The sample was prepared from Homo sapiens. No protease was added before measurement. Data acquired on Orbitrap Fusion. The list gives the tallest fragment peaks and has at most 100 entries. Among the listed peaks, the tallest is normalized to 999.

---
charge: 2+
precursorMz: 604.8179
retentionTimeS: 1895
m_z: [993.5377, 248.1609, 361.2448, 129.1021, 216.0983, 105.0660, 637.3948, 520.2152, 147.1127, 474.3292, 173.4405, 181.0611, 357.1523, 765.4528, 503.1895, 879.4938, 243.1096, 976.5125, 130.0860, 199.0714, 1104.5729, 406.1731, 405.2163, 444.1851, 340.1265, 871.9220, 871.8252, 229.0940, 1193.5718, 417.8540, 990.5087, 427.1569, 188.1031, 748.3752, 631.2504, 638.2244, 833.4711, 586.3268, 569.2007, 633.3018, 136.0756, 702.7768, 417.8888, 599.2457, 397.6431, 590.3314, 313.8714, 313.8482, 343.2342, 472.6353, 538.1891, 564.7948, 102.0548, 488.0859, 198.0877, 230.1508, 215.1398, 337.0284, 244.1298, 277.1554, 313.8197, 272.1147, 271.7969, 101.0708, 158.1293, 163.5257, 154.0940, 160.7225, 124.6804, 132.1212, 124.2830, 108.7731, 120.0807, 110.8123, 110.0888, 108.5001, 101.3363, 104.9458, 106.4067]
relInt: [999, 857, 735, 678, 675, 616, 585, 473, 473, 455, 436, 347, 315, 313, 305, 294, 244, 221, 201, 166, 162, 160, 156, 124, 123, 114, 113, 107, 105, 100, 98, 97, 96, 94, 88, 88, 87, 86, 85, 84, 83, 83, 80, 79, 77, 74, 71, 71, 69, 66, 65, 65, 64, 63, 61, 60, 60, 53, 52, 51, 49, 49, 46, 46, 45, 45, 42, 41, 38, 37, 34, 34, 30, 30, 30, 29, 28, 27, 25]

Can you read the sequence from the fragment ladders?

For precursor m/z 604.8179 and charge 2+: neutral mass 1207.621 Da.

y series, read from the C-terminus, beginning at water plus a proton (19.018):
y1 147.1127: +128.0949 = K
y2 248.1609: +101.0482 = T
y3 361.2448: +113.0839 = L/I
y4 474.3292: +113.0844 = L/I
y5 637.3948: +163.0656 = Y
y6 765.4528: +128.0580 = Q
y7 879.4938: +114.0410 = N
y8 993.5377: +114.0439 = N
Last y ion to whole peptide (MH+): 215.09 = a mass that would fit N + T, or Q + S

Start at 1.007 (a proton) and follow the b series from the N-terminus:
b2 216.0983: +215.0910 = a mass that would fit N + T, or Q + S
b4 444.1851: +228.0868 = a mass that would fit M + P, or N + N

What the steps support is (215.0910 Da)NNQYLLTK; they leave the rest open. L = Leu or Ile.

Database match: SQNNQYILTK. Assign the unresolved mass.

SQ weighs 215.091, for the gap of 215.0910.
The peptide's calculated mass is 1207.620 Da.

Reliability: confident, 99%
Peaks accounted for:
- 147.1127: y1 +K
- 248.1609: y2 +T
- 361.2448: y3 +L
- 474.3292: y4 +I
- 637.3948: y5 +Y
- 765.4528: y6 +Q
- 879.4938: y7 +N
- 993.5377: y8 +N
- 216.0983: b2 +SQ
- 444.1851: b4 +NN
- 129.1021: y1-H2O
- 130.0860: y1-NH3
- 230.1508: y2-H2O
- 343.2342: y3-H2O
- 976.5125: y8-NH3
- 1104.5729: y9-NH3
- 198.0877: b2-H2O
- 199.0714: b2-NH3
- 427.1569: b4-NH3
- 188.1031: a2
- 215.1398: int. LT
- 229.0940: int. NN
- 243.1096: int. QN
- 277.1554: int. YI
- 357.1523: int. QNN
- 405.2163: int. QYI
- 406.1731: int. NQY
- 520.2152: int. NNQY
- 101.0708: imm. Q
- 136.0756: imm. Y